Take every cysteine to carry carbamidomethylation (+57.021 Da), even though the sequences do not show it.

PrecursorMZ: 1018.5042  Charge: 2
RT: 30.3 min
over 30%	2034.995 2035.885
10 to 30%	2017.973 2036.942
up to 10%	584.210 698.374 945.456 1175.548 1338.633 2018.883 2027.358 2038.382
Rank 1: QKVNEVYSANENDLIDGK (0.60) / other (0.40)
Observed mass: 2034.994 Da
Annotation:
ion	m/z
b6	698.374
b17^2+	945.456
y11	1175.548
y12	1338.633

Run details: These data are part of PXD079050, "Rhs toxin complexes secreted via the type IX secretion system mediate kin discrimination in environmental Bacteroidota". Sample organism: Chryseobacterium nematophagum. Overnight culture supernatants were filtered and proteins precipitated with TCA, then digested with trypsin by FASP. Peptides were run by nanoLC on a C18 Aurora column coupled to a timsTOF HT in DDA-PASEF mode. Protein digestion was performed with trypsin. For these measurements the instrument was timsTOF HT.